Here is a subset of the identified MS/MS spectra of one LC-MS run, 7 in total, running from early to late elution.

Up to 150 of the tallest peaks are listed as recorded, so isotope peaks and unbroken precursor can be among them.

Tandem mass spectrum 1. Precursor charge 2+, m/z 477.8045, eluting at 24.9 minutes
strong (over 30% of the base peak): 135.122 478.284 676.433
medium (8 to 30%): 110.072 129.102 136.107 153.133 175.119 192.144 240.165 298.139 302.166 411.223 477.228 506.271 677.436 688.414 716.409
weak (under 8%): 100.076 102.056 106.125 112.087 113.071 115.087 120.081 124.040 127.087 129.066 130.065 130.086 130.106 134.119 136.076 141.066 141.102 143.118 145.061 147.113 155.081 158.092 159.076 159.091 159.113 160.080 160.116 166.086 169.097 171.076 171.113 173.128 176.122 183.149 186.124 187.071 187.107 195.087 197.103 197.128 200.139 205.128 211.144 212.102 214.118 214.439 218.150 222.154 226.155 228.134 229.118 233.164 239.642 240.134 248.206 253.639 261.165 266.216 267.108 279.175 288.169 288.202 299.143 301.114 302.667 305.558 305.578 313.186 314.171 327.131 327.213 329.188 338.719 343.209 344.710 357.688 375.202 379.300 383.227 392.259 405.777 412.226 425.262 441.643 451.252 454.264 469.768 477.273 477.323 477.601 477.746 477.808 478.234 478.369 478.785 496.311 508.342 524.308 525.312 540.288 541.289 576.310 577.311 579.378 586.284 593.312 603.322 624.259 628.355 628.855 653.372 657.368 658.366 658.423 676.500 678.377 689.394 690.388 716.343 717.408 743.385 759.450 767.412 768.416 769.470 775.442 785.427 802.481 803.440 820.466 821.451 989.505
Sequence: SGK(+6.02)PAELLK(+6.02)
Conf.: 99%
Precursor error: -0.4 ppm | Bond coverage: 7 of 8 | Species: Mus musculus | Neutral mass: 953.594 Da
Labelled peaks: y1 (153.13) | y2 (266.22) | y3 (379.30) | y4 (508.34) | y5 (579.38) | y6 (676.43) | y6^2 (338.72) | y7^2 (405.78) | b2 (145.06) | b3 (279.18) | b6 (576.31) | b7 (689.39) | b8 (802.48) | y1-18 (135.12) | y1-17 (136.11) | y2-18 (248.21) | y6-18 (658.42) | b3-18 (261.17) | Imm-E (102.06) | b6+i (577.31) | y6+i (677.44)

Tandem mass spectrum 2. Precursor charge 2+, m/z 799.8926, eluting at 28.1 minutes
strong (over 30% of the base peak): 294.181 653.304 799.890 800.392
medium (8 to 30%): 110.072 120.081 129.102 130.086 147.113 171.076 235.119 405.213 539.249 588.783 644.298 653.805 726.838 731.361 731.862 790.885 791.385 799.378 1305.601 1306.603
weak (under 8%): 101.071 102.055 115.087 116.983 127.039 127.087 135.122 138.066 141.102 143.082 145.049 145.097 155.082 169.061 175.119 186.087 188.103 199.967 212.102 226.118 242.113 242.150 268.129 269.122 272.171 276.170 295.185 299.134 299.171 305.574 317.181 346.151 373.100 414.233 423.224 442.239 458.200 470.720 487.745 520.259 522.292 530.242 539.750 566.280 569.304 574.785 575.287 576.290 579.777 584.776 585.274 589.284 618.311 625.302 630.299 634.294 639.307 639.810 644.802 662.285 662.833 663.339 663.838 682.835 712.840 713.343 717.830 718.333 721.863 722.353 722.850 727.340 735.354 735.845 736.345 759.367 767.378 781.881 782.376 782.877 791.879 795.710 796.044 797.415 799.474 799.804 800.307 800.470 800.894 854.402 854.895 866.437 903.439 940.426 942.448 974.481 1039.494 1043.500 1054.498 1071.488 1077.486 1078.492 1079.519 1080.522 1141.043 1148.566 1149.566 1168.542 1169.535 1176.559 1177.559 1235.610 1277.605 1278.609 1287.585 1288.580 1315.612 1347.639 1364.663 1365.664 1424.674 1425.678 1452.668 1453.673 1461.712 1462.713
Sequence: HPERPGASAACVEFK
Conf.: 99%
Precursor error: +2.2 ppm | Bond coverage: 12 of 14 | Species: Mus musculus | Neutral mass: 1597.771 Da
Labelled peaks: y1 (147.11) | y2 (294.18) | y3 (423.22) | y4 (522.29) | y5 (625.30) | y7 (767.38) | y8 (854.40) | y11 (1079.52) | y12 (1235.61) | y12^2 (618.31) | y13 (1364.66) | y13^2 (682.84) | y14 (1461.71) | y14^2 (731.36) | b2 (235.12) | b4 (520.26) | b9 (903.44) | b10 (974.48) | b10^2 (487.75) | b11 (1077.49) | b11^2 (539.25) | b12 (1176.56) | b12^2 (588.78) | b13 (1305.60) | b13^2 (653.30) | b14 (1452.67) | b14^2 (726.84) | y1-18 (129.10) | y1-17 (130.09) | y2-18 (276.17) | y3-18 (405.21) | y13-17 (1347.64) | y14-18^2 (722.35) | y14-17^2 (722.85) | b3-18 (346.15) | b11-18^2 (530.24) | b12-18^2 (579.78) | b13-18 (1287.59) | b13-18^2 (644.30) | b14-18^2 (717.83) | a12 (1148.57) | a13 (1277.61) | a14 (1424.67) | precursor-18^2 (790.89) | precursor^2 (799.89) | internal-AA-28 (115.09) | internal-PG-28 (127.09) | internal-AA (143.08) | internal-PG (155.08) | internal-PGA (226.12) | Imm-E (102.06) | Imm-H (110.07) | Imm-F (120.08) | y2+i (295.19) | b11^2+i (539.75) | b12^2+i (589.28) | b13-18^2+i (644.80) | b13^2+i (653.81) | b14-18^2+i (718.33) | b14^2+i (727.34) | y14^2+i (731.86) | precursor-18^2+i (791.39) | precursor^2+i (800.39) | precursor^2+2i (800.89) | b11+i (1078.49) | y11+i (1080.52) | a12+i (1149.57) | b12+i (1177.56) | a13+i (1278.61) | b13-18+i (1288.58) | b13+i (1306.60) | y13+i (1365.66) | a14+i (1425.68) | b14+i (1453.67) | y14+i (1462.71)

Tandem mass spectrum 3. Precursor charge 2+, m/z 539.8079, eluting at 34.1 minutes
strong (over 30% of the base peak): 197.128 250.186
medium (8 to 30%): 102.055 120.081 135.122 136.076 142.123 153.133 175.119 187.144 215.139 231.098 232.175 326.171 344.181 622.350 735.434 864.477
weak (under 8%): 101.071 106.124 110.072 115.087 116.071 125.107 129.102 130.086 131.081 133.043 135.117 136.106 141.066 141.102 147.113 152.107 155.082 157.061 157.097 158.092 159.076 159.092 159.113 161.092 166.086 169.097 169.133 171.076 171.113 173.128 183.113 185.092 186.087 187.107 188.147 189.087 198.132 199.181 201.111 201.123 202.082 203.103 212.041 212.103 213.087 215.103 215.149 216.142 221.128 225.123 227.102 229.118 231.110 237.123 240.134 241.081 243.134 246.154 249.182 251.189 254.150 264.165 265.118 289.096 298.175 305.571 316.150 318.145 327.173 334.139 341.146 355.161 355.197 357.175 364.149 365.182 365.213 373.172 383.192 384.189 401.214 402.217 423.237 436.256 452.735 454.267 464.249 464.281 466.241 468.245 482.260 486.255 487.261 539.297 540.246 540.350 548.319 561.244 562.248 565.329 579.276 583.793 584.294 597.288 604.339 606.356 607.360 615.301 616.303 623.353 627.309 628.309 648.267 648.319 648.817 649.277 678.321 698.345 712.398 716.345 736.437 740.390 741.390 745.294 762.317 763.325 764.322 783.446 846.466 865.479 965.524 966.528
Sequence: LTELGTVDPK(+6.02)
Conf.: 99%
Precursor error: -0.1 ppm | Bond coverage: 9 of 9 | Species: Mus musculus | Neutral mass: 1077.601 Da
Labelled peaks: y1 (153.13) | y2 (250.19) | y3 (365.21) | y4 (464.28) | y5 (565.33) | y6 (622.35) | y7 (735.43) | y8 (864.48) | y9 (965.52) | b2 (215.14) | b3 (344.18) | y1-18 (135.12) | y1-17 (136.11) | y2-18 (232.18) | y6-18 (604.34) | y8-18 (846.47) | b2-18 (197.13) | b3-18 (326.17) | a2 (187.14) | internal-GT-28 (131.08) | internal-GT-18 (141.07) | internal-GT (159.08) | internal-LG (171.11) | internal-TV-28 (173.13) | internal-TV-18 (183.11) | internal-DP-28 (185.09) | internal-VD-28 (187.11) | internal-TV (201.12) | internal-TE-28 (203.10) | internal-DP (213.09) | internal-VD (215.10) | internal-EL-18 (225.12) | internal-TE (231.10) | internal-EL (243.13) | internal-TVD (316.15) | internal-GTVD (373.17) | Imm-E (102.06) | a2+i (188.15) | b2-18+i (198.13) | b2+i (216.14) | y2+i (251.19) | b3-18+i (327.17) | y6+i (623.35) | y7+i (736.44) | y8+i (865.48) | y9+i (966.53)

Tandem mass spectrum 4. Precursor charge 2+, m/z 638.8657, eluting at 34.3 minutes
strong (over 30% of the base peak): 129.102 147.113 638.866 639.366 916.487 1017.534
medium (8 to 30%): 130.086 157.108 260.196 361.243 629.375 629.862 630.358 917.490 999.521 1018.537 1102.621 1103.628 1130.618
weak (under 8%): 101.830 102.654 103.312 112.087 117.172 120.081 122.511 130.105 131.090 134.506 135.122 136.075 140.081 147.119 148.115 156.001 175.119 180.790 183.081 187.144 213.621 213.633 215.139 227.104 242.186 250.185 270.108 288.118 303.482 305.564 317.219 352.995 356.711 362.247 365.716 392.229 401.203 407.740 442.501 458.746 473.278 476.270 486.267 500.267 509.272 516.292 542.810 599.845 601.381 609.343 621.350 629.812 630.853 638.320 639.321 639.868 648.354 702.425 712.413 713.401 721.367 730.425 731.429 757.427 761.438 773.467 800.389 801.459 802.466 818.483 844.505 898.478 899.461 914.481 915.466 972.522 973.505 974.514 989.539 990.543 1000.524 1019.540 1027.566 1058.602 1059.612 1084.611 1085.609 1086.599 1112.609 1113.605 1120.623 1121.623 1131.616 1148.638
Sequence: RPYVLTADTLK
Conf.: 99%
Precursor error: -1.4 ppm | Bond coverage: 8 of 10 | Species: Mus musculus | Neutral mass: 1275.717 Da
Labelled peaks: y1 (147.11) | y2 (260.20) | y3 (361.24) | y4 (476.27) | y6 (648.35) | y7 (761.44) | y10 (1120.62) | b4 (516.29) | b5 (629.38) | b6 (730.43) | b6^2 (365.72) | b7 (801.46) | b8 (916.49) | b8^2 (458.75) | b9 (1017.53) | b9^2 (509.27) | b10 (1130.62) | y1-18 (129.10) | y1-17 (130.09) | y2-18 (242.19) | y10-18 (1102.62) | b6-18 (712.41) | b6-17 (713.40) | b6-18^2 (356.71) | b7-18^2 (392.23) | b8-18 (898.48) | b8-17 (899.46) | b9-18 (999.52) | b9-18^2 (500.27) | b10-18 (1112.61) | a5 (601.38) | a6 (702.43) | a7 (773.47) | a9 (989.54) | precursor-18^2 (629.86) | precursor-17^2 (630.36) | precursor^2 (638.87) | internal-LT-28 (187.14) | internal-LT (215.14) | internal-TAD-18 (270.11) | internal-TAD (288.12) | internal-LTAD (401.20) | internal-PYVL (473.28) | Imm-R-17 (112.09) | Imm-Y (136.08) | y1-18+i (130.11) | y1-17+i (131.09) | y1+i (148.12) | y3+i (362.25) | precursor^2+i (639.37) | precursor^2+2i (639.87) | b6+i (731.43) | b7+i (802.47) | b8+i (917.49) | a9+i (990.54) | b9-18+i (1000.52) | b9+i (1018.54) | b9+2i (1019.54) | y10-18+i (1103.63) | b10-18+i (1113.61) | y10+i (1121.62) | b10+i (1131.62)

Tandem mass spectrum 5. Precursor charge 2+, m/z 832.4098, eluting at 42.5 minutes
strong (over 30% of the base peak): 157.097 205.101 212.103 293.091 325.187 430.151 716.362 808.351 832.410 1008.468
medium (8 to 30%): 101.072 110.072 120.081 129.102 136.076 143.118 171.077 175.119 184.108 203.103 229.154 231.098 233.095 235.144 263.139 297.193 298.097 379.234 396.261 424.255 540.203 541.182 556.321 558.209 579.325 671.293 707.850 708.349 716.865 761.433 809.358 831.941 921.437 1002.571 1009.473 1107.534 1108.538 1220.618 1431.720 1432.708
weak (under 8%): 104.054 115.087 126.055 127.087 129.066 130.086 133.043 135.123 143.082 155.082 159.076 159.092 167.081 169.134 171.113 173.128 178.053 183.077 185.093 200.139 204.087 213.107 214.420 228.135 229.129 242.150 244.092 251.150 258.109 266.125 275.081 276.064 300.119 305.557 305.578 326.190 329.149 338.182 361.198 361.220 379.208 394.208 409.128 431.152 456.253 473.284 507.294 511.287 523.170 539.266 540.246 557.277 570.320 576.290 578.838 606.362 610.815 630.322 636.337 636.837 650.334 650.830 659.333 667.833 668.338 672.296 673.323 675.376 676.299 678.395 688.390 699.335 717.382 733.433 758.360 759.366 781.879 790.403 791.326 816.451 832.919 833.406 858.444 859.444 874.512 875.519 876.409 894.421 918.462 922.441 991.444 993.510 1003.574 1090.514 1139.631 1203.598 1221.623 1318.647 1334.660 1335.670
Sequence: TMPNLVSLHLQHC(+57.02)N
Conf.: 99%
Precursor error: +4.8 ppm | Bond coverage: 12 of 13 | Species: Mus musculus | Neutral mass: 1662.805 Da
Labelled peaks: y2 (293.09) | y3 (430.15) | y4 (558.21) | y5 (671.29) | y6 (808.35) | y7 (921.44) | y8 (1008.47) | y9 (1107.53) | y10 (1220.62) | y10^2 (610.82) | y11 (1334.66) | y11^2 (667.83) | y12 (1431.72) | y12^2 (716.36) | y13^2 (781.88) | b2 (233.10) | b5 (557.28) | b9 (993.51) | y2-18 (275.08) | y2-17 (276.06) | y4-18 (540.20) | y4-17 (541.18) | y6-17 (791.33) | y8-17 (991.44) | y9-17 (1090.51) | y10-17 (1203.60) | y12-17^2 (707.85) | b5-18 (539.27) | b5-17 (540.25) | a2 (205.10) | precursor^2 (832.41) | internal-PN-28 (184.11) | internal-NL-28 (200.14) | internal-PN (212.10) | internal-NL (228.14) | internal-LQ (242.15) | internal-LH (251.15) | internal-QH (266.13) | internal-HC(+57.02) (298.10) | internal-PNL (325.19) | internal-SLH (338.18) | internal-HLQ (379.21) | internal-PNLV (424.26) | internal-PNLVS (511.29) | Imm-Q (101.07) | Imm-M (104.05) | Imm-H (110.07) | Imm-C(cam) (133.04) | internal-PN+i (213.11) | internal-PNL+i (326.19) | y3+i (431.15) | y11^2+i (668.34) | y5+i (672.30) | y12-17^2+i (708.35) | y12^2+i (716.87) | y6+i (809.36) | precursor^2+i (832.92) | y7+i (922.44) | y8+i (1009.47) | y9+i (1108.54) | y10+i (1221.62) | y11+i (1335.67)

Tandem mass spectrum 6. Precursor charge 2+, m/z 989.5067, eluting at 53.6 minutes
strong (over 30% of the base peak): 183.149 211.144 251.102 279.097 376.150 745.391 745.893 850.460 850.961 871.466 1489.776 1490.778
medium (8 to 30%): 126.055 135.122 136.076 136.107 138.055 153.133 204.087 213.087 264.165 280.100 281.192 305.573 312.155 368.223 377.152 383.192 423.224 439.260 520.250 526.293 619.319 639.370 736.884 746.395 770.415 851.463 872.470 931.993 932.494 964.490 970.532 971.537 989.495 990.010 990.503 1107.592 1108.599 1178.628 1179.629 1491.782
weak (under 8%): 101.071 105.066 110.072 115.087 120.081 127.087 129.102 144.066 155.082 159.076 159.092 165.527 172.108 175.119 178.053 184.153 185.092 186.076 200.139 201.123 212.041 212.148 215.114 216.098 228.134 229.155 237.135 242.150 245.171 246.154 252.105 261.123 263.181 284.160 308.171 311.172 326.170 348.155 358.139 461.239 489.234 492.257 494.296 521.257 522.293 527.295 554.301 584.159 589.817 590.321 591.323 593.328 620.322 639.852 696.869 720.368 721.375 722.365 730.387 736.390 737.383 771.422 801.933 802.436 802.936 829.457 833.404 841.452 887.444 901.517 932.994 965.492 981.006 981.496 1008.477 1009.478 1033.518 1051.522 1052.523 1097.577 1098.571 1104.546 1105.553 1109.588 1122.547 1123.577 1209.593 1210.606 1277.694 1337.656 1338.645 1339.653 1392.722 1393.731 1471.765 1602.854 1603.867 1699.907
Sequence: DYPLPDVAHVTMLSASQK(+6.02)
Conf.: 99%
Precursor error: +0.8 ppm | Bond coverage: 17 of 17 | Species: Mus musculus | Neutral mass: 1976.999 Da
Labelled peaks: y1 (153.13) | y2 (281.19) | y3 (368.22) | y4 (439.26) | y5 (526.29) | y6 (639.37) | y7 (770.42) | y8 (871.47) | y9 (970.53) | y10 (1107.59) | y10^2 (554.30) | y11 (1178.63) | y11^2 (589.82) | y12 (1277.69) | y13 (1392.72) | y13^2 (696.87) | y14 (1489.78) | y14^2 (745.39) | y15 (1602.85) | y15^2 (801.93) | y16 (1699.91) | y16^2 (850.46) | y17^2 (931.99) | b2 (279.10) | b3 (376.15) | b4 (489.23) | b9 (1008.48) | y1-18 (135.12) | y1-17 (136.11) | y2-18 (263.18) | y2-17 (264.17) | y14-18 (1471.77) | y14-18^2 (736.39) | y14-17^2 (736.88) | y16-18^2 (841.45) | b3-18 (358.14) | a2 (251.10) | a3 (348.16) | a4 (461.24) | internal-SA (159.08) | internal-PL-28 (183.15) | internal-PD-28 (185.09) | internal-VT (201.12) | internal-PL (211.14) | internal-PD (213.09) | internal-SQ (216.10) | internal-HV (237.14) | internal-YP (261.12) | internal-VAH (308.17) | internal-PDV (312.16) | internal-LPD (326.17) | internal-PDVA (383.19) | internal-PLPD (423.22) | internal-PDVAH (520.25) | internal-PLPDV (522.29) | internal-PLPDVA (593.33) | internal-PDVAHV (619.32) | Imm-Q (101.07) | Imm-H (110.07) | Imm-Y (136.08) | internal-PL-28+i (184.15) | internal-PL+i (212.15) | a2+i (252.11) | b2+i (280.10) | b3+i (377.15) | internal-PDVAH+i (521.26) | y5+i (527.30) | internal-PDVAHV+i (620.32) | y14-17^2+i (737.38) | y14^2+i (745.89) | y14^2+2i (746.40) | y7+i (771.42) | y15^2+i (802.44) | y15^2+2i (802.94) | y16^2+i (850.96) | y16^2+2i (851.46) | y8+i (872.47) | y17^2+i (932.49) | y17^2+2i (932.99) | y9+i (971.54) | b9+i (1009.48) | y10+i (1108.60) | y11+i (1179.63) | y13+i (1393.73) | y14+i (1490.78) | y14+2i (1491.78) | y15+i (1603.87)

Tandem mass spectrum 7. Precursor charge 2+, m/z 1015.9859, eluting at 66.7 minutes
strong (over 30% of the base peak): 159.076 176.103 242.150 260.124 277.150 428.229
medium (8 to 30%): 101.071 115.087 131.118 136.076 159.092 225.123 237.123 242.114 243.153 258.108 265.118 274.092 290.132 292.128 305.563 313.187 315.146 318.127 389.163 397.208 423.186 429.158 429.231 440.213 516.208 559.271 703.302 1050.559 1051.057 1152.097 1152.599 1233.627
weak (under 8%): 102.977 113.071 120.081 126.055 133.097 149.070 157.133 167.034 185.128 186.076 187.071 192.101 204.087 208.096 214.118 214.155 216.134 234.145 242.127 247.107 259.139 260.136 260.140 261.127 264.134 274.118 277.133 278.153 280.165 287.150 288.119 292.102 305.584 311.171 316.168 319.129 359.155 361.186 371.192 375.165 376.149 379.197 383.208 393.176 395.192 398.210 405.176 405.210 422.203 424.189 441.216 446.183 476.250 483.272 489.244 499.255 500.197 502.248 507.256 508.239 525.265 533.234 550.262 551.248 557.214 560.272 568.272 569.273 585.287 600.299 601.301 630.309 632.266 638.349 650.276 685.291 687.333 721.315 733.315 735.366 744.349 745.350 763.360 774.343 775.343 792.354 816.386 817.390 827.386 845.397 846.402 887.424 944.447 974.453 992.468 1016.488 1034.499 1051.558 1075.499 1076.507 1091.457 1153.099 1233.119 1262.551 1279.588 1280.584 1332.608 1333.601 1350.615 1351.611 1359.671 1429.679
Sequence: LQWMAGGTFTGEALQYTR(+0.98)
Conf.: 90%
Precursor error: +0.2 ppm | Bond coverage: 14 of 17 | Species: Mus musculus | Neutral mass: 2029.957 Da
Labelled peaks: y1 (176.10) | y2 (277.15) | y3 (440.21) | y4 (568.27) | b2 (242.15) | b3 (428.23) | b4 (559.27) | b5 (630.31) | b6 (687.33) | b7 (744.35) | b8 (845.40) | b9 (992.47) | b12 (1279.59) | b13 (1350.62) | y1-17 (159.08) | y2-18 (259.14) | y2-17 (260.12) | y3-18 (422.20) | y3-17 (423.19) | y4-18 (550.26) | y4-17 (551.25) | y6-17 (735.37) | b2-17 (225.12) | b8-18 (827.39) | b9-18 (974.45) | b10-18 (1075.50) | b12-17 (1262.55) | b13-18 (1332.61) | a2 (214.16) | internal-AL-28 (157.13) | internal-AL (185.13) | internal-GE (187.07) | internal-YT-28 (237.12) | internal-YT-18 (247.11) | internal-GEA (258.11) | internal-QY-28 (264.13) | internal-YT (265.12) | internal-QW-28 (287.15) | internal-TGE (288.12) | internal-WM-28 (290.13) | internal-QY (292.13) | internal-ALQ (313.19) | internal-QW (315.15) | internal-WM (318.13) | internal-TGEA (359.16) | internal-GEAL (371.19) | internal-QYT-18 (375.17) | internal-WMA (389.16) | internal-QYT (393.18) | internal-LQY (405.21) | internal-QWM (446.18) | internal-ALQY (476.25) | Imm-Q (101.07) | Imm-F (120.08) | Imm-Y (136.08) | Imm-W (159.09) | b2+i (243.15) | y2-17+i (261.13) | y2+i (278.15) | internal-WM+i (319.13) | y3-17+i (424.19) | b3+i (429.23) | y3+i (441.22) | b4+i (560.27) | y4+i (569.27) | b8+i (846.40) | b10-18+i (1076.51) | b12+i (1280.58) | b13-18+i (1333.60) | b13+i (1351.61)

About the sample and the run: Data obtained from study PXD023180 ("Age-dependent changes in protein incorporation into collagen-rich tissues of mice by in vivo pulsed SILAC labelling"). Material from Mus musculus was analysed. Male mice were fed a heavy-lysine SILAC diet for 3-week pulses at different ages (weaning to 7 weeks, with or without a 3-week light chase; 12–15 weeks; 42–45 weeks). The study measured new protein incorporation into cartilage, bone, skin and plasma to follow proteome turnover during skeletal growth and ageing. Conditions of this sample: treatment: pulsed SILAC heavy lysine diet. Digest: trypsin. Fragmented by HCD.